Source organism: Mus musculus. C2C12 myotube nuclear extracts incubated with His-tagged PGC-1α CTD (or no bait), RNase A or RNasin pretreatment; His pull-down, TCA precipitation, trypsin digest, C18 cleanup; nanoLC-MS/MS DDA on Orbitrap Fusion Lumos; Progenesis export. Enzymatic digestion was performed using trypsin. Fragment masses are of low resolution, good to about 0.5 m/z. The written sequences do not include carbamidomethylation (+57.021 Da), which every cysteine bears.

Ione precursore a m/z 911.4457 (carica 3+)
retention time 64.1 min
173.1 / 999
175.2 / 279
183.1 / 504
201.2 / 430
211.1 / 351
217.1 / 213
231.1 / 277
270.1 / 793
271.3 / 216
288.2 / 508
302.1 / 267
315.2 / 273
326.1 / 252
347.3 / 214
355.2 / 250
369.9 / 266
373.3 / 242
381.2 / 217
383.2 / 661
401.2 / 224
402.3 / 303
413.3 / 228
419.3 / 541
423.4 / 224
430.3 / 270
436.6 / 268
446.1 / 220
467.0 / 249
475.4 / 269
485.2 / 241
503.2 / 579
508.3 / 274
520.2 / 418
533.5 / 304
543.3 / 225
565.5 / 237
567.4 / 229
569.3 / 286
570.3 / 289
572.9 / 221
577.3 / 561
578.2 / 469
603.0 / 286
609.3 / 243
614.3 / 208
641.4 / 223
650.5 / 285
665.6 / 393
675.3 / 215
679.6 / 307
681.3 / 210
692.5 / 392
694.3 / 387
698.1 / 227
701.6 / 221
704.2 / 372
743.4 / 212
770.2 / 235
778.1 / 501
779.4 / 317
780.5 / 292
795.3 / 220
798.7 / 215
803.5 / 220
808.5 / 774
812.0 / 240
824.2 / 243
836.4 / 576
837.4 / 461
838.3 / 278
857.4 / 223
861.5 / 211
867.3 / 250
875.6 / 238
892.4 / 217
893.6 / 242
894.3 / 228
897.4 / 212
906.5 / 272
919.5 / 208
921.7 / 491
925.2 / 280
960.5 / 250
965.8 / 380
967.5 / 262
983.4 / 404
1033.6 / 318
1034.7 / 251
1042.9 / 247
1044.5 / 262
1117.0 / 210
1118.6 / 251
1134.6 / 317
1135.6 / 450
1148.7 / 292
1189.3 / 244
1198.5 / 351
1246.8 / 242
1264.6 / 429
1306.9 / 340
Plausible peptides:
  TVSLPLPDLGANNLETNM(ox)GSDASPFR [0.90]
Backbone bonds with an ion: 12 of 25 | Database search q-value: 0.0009 | Source protein: tRNA (adenine(58)-N(1))-methyltransferase catalytic subunit TRMT61A (Trmt61a, Q80XC2) | Protein positions: 242-267 | Precursor neutral mass: 2731.315 Da | Stretches of unproven order: T1-V2, P5-N12, N13-E15, T16-N17, A22-S23, P24-F25
Peak identities:
173.1  a2+
175.2  y1+
201.2  b2+
288.2  b3+
373.3  a4+
401.2  b4+
419.3  y3+
577.3  y5+
675.3  y6-NH3+
692.5  y6+
778.1  y14++
779.4  y7+
836.4  y8+
875.6  b17++
983.4  y9+
1148.7  b23-H2O++
1198.5  y11+